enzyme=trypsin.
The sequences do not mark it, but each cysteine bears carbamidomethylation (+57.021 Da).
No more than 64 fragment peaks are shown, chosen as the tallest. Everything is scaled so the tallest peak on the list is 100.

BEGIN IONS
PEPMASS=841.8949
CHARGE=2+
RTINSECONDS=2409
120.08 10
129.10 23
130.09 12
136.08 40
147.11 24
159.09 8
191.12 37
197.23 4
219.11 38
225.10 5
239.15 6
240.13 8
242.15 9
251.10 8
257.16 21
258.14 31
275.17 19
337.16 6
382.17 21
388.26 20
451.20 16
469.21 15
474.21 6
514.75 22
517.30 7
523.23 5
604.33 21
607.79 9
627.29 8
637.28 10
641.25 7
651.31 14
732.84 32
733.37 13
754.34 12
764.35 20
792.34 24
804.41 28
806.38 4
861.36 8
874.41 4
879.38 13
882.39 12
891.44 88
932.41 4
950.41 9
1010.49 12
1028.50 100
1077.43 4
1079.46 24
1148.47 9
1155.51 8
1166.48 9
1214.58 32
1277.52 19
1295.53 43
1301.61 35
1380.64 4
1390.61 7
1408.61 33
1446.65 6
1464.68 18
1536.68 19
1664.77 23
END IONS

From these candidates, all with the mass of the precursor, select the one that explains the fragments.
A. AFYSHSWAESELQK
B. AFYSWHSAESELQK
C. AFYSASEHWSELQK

B
A count of matched b and y ions gives 24 for A, 28 for B and 20 for C.

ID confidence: 0.99
Explained peaks: 129.10 [y1-H2O], 130.09 [y1-NH3], 136.08 [immonium Y], 147.11 [y1], 159.09 [immonium W], 191.12 [a2], 219.11 [b2], 225.10 [int HS], 242.15 [int LQ], 251.10 [int YS], 257.16 [y2-H2O], 258.14 [y2-NH3], 275.17 [y2], 382.17 [b3], 388.26 [y3], 451.20 [b4-H2O], 469.21 [b4], 514.75 [y9^2], 517.30 [y4], 604.33 [y5], 607.79 [y10^2], 637.28 [b5-H2O], 651.31 [y11^2], 732.84 [y12^2], 733.37 [y6], 764.35 [a6], 792.34 [b6], 804.41 [y7], 806.38 [y13^2], 861.36 [b7-H2O], 874.41 [y8-NH3], 879.38 [b7], 891.44 [y8], 932.41 [b8-H2O], 950.41 [b8], 1010.49 [y9-H2O], 1028.50 [y9], 1079.46 [b9], 1148.47 [b10-H2O], 1166.48 [b10], 1214.58 [y10], 1277.52 [b11-H2O], 1295.53 [b11], 1301.61 [y11], 1390.61 [b12-H2O], 1408.61 [b12], 1446.65 [y12-H2O], 1464.68 [y12], 1536.68 [b13]